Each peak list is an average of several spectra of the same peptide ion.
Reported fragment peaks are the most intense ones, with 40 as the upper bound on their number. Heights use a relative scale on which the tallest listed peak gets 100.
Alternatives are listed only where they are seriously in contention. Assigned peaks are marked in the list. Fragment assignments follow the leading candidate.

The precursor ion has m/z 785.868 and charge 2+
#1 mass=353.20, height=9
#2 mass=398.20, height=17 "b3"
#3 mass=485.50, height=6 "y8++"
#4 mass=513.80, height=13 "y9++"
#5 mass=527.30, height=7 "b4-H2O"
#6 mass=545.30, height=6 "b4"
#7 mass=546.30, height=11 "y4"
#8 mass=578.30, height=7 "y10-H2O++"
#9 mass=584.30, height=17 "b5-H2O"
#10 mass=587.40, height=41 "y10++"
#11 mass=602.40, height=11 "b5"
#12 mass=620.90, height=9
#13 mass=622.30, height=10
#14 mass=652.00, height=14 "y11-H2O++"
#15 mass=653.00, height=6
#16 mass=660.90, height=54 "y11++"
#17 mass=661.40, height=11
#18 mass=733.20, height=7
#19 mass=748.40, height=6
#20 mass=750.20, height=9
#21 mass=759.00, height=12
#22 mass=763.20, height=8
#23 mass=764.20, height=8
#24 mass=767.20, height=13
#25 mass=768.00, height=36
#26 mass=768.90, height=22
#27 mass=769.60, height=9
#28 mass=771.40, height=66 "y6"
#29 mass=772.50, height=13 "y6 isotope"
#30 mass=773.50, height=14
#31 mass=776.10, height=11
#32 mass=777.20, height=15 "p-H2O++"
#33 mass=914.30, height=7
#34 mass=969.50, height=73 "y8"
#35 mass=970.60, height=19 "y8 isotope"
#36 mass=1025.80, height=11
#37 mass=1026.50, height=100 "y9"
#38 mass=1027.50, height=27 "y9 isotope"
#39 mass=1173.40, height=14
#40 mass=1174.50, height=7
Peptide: SYFFGPTPQEQNR (very high)
Molecular formula: C71H99N19O22 | Intensity explained: 68% | Protein: Vacuolar protein sorting-associated protein 24 (vps24, O14296) | Residues: 6-18 | Order taken from the database: S1-Y2, P6-T7, P8-Q9, E10-R13

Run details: The analysed material came from Schizosaccharomyces pombe. Fragmentation was carried out by CID. Fragments were measured at unit resolution, so match them within 0.5 m/z.